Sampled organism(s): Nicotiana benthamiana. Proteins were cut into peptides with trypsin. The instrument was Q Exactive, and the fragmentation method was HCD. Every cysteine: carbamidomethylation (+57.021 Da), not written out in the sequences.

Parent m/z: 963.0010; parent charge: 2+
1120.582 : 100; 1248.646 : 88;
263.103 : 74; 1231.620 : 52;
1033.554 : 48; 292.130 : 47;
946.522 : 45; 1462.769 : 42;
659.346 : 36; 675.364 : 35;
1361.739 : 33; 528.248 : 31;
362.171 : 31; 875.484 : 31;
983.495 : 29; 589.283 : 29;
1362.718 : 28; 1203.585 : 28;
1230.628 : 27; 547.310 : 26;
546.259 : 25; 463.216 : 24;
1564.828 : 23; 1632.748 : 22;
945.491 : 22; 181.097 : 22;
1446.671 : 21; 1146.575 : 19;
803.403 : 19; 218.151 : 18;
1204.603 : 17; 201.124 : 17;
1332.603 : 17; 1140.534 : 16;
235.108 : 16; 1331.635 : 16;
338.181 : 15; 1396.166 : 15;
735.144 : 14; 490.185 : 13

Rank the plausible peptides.
  DFVTTLQSSASIQSEIAK 99%

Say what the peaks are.
y_2-NH3 = 201.124, y_2 = 218.151, a_2 = 235.108, b_2 = 263.103, b_3 = 362.171, b_4 = 463.216, b_5-H2O = 546.259, y_5 = 547.310, b_6-H2O = 659.346, y_6 = 675.364, y_8 = 875.484, y_9 = 946.522, y_10 = 1033.554, y_11 = 1120.582, y_12-H2O = 1230.628, y_12-NH3 = 1231.620, y_12 = 1248.646, y_13 = 1361.739, y_14 = 1462.769

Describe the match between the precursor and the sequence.
Calculation gives m/z 962.9967, hence an error of +4.4 ppm.

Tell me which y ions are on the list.
y2, y5, y6, y8, y9, y10, y11, y12, y13 and y14.